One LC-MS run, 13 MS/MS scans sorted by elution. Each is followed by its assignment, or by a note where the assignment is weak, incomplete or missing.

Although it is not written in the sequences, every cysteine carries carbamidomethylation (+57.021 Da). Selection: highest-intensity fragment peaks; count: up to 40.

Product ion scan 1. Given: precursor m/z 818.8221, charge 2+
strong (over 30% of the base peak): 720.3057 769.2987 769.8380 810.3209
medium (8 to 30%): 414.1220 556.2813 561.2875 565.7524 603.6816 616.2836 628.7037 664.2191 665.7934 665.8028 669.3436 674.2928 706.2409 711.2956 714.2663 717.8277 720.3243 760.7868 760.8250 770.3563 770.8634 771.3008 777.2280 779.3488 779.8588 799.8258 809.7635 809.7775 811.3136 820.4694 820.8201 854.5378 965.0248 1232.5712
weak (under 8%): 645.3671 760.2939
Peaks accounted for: 706.2409: y12^2 | 616.2836: b6 | 769.8380: prec-H3PO4^2 | 810.3209: prec-NH3^2
Likeliest peptide: KPSTSDDS[Phospho]DSNFEK (less likely, 20%) / KPSTSDDSDS[Phospho]NFEK (less likely, 15%) / KPS[Phospho]TSDDSDSNFEK (less likely, 10%) / KPSTS[Phospho]DDSDSNFEK (less likely, 10%)
Observed mass: 1635.630 Da

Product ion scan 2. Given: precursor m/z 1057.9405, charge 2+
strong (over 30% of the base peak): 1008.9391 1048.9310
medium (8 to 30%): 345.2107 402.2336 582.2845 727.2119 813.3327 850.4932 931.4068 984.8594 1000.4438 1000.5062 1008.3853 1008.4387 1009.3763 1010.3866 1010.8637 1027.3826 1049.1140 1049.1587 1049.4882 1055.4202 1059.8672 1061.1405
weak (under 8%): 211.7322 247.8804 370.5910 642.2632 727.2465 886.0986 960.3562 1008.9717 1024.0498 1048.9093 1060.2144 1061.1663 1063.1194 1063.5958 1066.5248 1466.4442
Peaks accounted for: 345.2107: y3 | 402.2336: y4 | 1055.4202: y9 | 931.4068: b8 | 1008.9391: prec-H3PO4^2 | 1048.9310: prec-H2O^2
Likeliest peptide: ESEDDLNKES[Phospho]EEEVGPTK (about even, 60%)
Observed mass: 2113.866 Da

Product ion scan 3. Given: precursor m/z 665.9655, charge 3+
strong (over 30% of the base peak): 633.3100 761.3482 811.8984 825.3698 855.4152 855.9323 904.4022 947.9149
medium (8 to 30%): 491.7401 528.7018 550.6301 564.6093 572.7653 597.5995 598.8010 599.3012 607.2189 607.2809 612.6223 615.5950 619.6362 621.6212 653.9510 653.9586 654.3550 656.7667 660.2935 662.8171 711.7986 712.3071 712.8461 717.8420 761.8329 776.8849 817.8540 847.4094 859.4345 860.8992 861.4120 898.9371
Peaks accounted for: 711.7986: y12^2 | 761.3482: y13^2 | 825.3698: y14^2 | 860.8992: y15^2 | 904.4022: y16^2 | 947.9149: y17^2 | 491.7401: y8-H3PO4^2 | 662.8171: y12-H3PO4^2 | 811.8984: y15-H3PO4^2 | 855.4152: y16-H3PO4^2 | 898.9371: y17-H3PO4^2 | 633.3100: prec-H3PO4^3 | 660.2935: prec-NH3^3
Likeliest peptide: TSSAQVEGGVHSLHS[Phospho]YEK (about even, 45%) / TSSAQVEGGVHS[Phospho]LHSYEK (about even, 45%)
Observed mass: 1994.875 Da

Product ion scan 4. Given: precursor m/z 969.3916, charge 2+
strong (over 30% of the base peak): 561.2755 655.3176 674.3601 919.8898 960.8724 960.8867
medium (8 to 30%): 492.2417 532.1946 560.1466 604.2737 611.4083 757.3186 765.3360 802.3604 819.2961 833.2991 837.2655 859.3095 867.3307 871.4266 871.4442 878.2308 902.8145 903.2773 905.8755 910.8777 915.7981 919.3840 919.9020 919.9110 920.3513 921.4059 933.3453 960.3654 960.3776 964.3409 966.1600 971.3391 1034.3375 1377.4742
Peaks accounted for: 561.2755: y5 | 674.3601: y6 | 960.3776: prec-H2O^2 | 960.8724: prec-NH3^2
Likeliest peptide: SDYNCTGGT[Phospho]EVLANSNR (less likely, 20%) / SDY[Phospho]NCTGGTEVLANSNR (less likely, 15%) / SDYNCT[Phospho]GGTEVLANSNR (less likely, 15%) / S[Phospho]DYNCTGGTEVLANSNR (less likely, 5%)
Observed mass: 1936.769 Da

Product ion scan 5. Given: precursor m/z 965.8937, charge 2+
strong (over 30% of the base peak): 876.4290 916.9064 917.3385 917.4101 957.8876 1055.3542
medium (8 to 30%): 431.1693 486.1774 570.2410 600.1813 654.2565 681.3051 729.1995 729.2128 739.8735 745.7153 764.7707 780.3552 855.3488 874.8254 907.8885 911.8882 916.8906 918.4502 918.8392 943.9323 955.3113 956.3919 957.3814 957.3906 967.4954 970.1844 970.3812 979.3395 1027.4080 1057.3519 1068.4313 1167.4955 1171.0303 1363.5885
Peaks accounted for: 876.4290: y8 | 486.1774: b4 | 729.2128: b5 | 1055.3542: b8 | 916.9064: prec-H3PO4^2 | 957.3814: prec-NH3^2 | 917.4101: prec-H3PO4^2 isotope
Likeliest peptide: HCSTY[Phospho]QPTPPLS[Phospho]PASK (less likely, 25%) / HCSTYQPT[Phospho]PPLS[Phospho]PASK (less likely, 10%) / HCSTY[Phospho]QPTPPLSPAS[Phospho]K (less likely, 10%) / HCSTYQPT[Phospho]PPLSPAS[Phospho]K (less likely, 5%)
Observed mass: 1929.773 Da

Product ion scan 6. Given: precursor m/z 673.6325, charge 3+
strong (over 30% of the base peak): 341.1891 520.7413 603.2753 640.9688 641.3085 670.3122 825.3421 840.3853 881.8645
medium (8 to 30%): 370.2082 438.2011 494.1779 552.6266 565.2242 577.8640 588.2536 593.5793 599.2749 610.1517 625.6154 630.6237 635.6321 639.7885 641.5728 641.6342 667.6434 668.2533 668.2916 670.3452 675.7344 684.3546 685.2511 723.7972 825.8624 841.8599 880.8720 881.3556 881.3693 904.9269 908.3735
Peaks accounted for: 341.1891: y3 | 599.2749: y5 | 670.3122: y6 | 520.7413: y9^2 | 825.3421: y13^2 | 370.2082: b3 | 684.3546: b5 | 908.3735: b14^2 | 723.7972: y12-NH3^2 | 840.3853: y14-H3PO4^2 | 880.8720: y14-NH3^2 | 640.9688: prec-H3PO4^3 | 881.3693: y14-NH3^2 isotope
Likeliest peptide: IQQWQQS[Phospho]PCIAEEHGK (almost certain, 99%)
Monoisotopic mass: 2017.8717 Da
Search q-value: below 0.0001
Observed mass: 2017.876 Da
Order not shown by the fragments: I1-Q3, W4-Q5, Q6-S7, P8-I10, G15-K16

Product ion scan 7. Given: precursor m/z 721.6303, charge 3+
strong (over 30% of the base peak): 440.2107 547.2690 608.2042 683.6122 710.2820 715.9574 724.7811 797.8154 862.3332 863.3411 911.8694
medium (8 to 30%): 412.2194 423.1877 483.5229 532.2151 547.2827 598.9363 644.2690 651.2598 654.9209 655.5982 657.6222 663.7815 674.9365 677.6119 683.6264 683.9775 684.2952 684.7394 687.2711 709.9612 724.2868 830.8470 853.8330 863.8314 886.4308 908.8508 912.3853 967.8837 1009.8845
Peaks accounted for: 547.2690: y5 | 886.4308: y8 | 644.2690: y11^2 | 724.2868: y12^2 | 797.8154: y13^2 | 862.3332: y14^2 | 911.8694: y15^2 | 651.2598: y16^3 | 683.6122: y17^3 | 440.2107: b4 | 853.8330: y14-NH3^2 | 967.8837: y16-NH3^2 | 423.1877: b4-NH3 | 412.2194: a4 | 715.9574: prec-NH3^3
Likeliest peptide: NPEVEFCGY[Phospho]TTTHPSESK (highly likely, 90%)
Monoisotopic mass: 2161.8664 Da
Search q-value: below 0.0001
Observed mass: 2161.869 Da
Order not shown by the fragments: G8-T10, T11-H13, P14-K18

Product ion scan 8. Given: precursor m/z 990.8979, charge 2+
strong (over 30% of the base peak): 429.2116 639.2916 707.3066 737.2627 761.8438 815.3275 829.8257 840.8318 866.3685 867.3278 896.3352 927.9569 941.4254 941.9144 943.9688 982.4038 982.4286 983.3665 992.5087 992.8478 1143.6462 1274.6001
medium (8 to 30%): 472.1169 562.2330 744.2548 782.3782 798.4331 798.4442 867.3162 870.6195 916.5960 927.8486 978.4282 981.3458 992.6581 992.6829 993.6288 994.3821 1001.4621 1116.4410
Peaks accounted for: 737.2627: y5 | 1116.4410: y8 | 840.8318: y12^2 | 429.2116: b4 | 978.4282: b8 | 867.3162: b13^2 | 941.9144: prec-H3PO4^2
Likeliest peptide: KGDQCEFLHEY[Phospho]DMTK (more likely than not, 80%) / KGDQCEFLHEYDMT[Phospho]K (less likely, 5%)
Observed mass: 1979.781 Da

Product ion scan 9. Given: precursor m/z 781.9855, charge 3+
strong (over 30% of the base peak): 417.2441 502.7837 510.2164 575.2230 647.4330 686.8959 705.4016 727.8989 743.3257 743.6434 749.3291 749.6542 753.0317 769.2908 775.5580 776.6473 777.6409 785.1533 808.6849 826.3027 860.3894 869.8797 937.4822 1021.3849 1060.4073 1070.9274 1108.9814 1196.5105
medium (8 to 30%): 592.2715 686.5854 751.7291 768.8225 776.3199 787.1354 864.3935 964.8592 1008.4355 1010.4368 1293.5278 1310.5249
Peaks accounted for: 417.2441: y4 | 1310.5249: y11 | 575.2230: b8^2 | 826.3027: b12^2 | 1021.3849: b15^2 | 1070.9274: b16^2 | 1293.5278: y11-NH3 | 749.3291: prec-H3PO4^3 | 776.3199: prec-NH3^3 | 776.6473: prec-NH3^3 isotope
Likeliest peptide: KPY[Phospho]RIES[Phospho]DEEEDFENVGK (highly likely, 90%)
Monoisotopic mass: 2342.9345 Da
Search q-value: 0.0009
Observed mass: 2342.935 Da
Order not shown by the fragments: K1-S7, E9-D12, F13-E14, G17-K18

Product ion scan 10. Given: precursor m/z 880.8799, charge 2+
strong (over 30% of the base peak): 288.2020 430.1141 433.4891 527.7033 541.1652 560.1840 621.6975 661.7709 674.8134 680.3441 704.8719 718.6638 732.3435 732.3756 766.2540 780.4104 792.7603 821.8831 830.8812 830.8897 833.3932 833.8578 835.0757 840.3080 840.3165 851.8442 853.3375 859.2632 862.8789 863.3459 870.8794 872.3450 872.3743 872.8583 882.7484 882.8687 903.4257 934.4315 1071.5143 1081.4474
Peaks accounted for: 680.3441: b7 | 1071.5143: b10 | 872.3743: prec-NH3^2
Likeliest peptide: HAEASAIVEYAY[Phospho]NDK (less likely, 35%) / HAEASAIVEY[Phospho]AYNDK (less likely, 15%) / AMLMAMREEENS[Phospho]LR (less likely, 10%) / HAEAS[Phospho]AIVEYAYNDK (less likely, 10%)
Observed mass: 1759.745 Da

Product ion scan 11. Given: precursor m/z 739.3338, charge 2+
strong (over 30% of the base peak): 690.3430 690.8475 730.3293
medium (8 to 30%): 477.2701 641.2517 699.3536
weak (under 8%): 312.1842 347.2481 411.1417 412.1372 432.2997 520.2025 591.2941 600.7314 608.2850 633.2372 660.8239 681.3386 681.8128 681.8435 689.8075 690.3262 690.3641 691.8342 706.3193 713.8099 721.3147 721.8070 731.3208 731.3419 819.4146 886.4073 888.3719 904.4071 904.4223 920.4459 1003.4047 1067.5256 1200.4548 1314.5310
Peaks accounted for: 591.2941: y5 | 706.3193: y6 | 819.4146: y7 | 920.4459: y8 | 1067.5256: y9 | 411.1417: b3 | 641.2517: b5-H2O | 904.4223: b8-H3PO4 | 1200.4548: b10-H2O | 600.7314: b10-H2O^2 | 1314.5310: b11-NH3 | 690.3430: prec-H3PO4^2 | 730.3293: prec-H2O^2 | 690.8475: prec-H3PO4^2 isotope
Likeliest peptide: S[Phospho]RSFTLDDESLK (more likely than not, 65%) / SRS[Phospho]FTLDDESLK (less likely, 30%)
Observed mass: 1476.653 Da

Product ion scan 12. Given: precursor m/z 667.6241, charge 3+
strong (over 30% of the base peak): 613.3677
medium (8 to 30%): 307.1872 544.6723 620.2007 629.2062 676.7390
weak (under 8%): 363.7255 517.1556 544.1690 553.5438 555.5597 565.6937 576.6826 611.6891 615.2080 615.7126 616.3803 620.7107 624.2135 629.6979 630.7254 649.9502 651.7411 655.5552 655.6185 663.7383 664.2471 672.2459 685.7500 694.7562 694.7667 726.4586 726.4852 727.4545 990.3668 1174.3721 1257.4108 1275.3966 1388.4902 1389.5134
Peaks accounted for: 613.3677: y5 | 307.1872: y5^2 | 726.4586: y6 | 363.7255: y6^2 | 544.1690: b9^2 | 1174.3721: b10 | 1275.3966: b11 | 1388.4902: b12 | 694.7562: b12^2 | 1257.4108: b11-H2O | 629.2062: b11-H2O^2 | 629.6979: b11-NH3^2 | 685.7500: b12-H2O^2
Likeliest peptide: SQSSHSY[Phospho]DDSTLPLIDR (more likely than not, 80%)
Observed mass: 1999.850 Da

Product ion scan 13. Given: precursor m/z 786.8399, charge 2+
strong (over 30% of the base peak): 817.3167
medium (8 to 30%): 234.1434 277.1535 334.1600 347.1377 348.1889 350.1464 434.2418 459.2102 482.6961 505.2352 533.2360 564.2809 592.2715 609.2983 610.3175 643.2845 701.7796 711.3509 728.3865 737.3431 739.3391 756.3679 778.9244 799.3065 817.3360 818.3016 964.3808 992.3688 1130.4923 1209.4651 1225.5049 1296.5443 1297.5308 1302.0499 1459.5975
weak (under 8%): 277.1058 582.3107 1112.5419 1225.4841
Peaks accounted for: 234.1434: y2 | 817.3167: y7 | 964.3808: y8 | 482.6961: y8^2 | 1225.4841: y10 | 1296.5443: y11 | 1459.5975: y12 | 277.1535: b2 | 348.1889: b3 | 609.2983: b5 | 756.3679: b6 | 799.3065: y7-H2O | 592.2715: b5-NH3 | 739.3391: b6-NH3
Likeliest peptide: IYANFFPY[Phospho]GDASK (almost certain, 98%)
Monoisotopic mass: 1571.6698 Da
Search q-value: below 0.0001
Observed mass: 1571.665 Da
Order not shown by the fragments: N4-F5, P7-A11, S12-K13

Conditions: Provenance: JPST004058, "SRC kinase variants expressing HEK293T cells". The sample was taken from Homo sapiens. Proteolysis was carried out with trypsin.